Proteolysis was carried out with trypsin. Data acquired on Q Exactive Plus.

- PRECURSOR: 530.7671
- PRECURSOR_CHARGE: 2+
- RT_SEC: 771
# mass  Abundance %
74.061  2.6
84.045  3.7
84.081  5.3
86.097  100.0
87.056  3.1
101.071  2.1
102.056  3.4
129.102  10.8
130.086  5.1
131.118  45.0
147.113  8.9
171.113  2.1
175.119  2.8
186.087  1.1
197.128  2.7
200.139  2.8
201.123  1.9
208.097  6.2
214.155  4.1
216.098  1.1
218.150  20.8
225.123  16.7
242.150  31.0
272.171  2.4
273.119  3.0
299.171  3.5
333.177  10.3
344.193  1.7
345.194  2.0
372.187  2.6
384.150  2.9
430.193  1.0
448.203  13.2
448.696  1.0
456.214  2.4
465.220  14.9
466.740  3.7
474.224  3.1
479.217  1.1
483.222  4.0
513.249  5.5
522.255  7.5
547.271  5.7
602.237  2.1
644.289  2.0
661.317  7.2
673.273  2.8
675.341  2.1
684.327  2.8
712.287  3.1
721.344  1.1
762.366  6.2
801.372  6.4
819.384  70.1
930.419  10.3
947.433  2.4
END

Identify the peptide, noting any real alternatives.
#1 LQGTNVDDAK, 99%

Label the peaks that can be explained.
74.061: Imm-T; 84.045: Imm-Q-17; 84.081: Imm-K-17; 86.097: Imm-L/I; 87.056: Imm-N; 101.071: Imm-Q; 129.102: y1-18; 130.086: y1-17; 147.113: y1; 186.087: int QG; 200.139: y2-18; 201.123: y2-17; 214.155: a2; 216.098: int TN; 218.150: y2; 225.123: b2-17; 242.150: b2; 273.119: int GTN; 299.171: b3; 333.177: y3; 372.187: int GTNV; 430.193: y4-18; 448.203: y4; 465.220: y9-18^2; 474.224: y9^2; 522.255: parent-17^2; 547.271: y5; 644.289: y6-17; 661.317: y6; 762.366: y7; 801.372: y8-18; 819.384: y8; 930.419: y9-17

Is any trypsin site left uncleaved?
None were missed.

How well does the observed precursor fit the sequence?
m/z calculated: 530.7671. Resulting error: 0.0 ppm.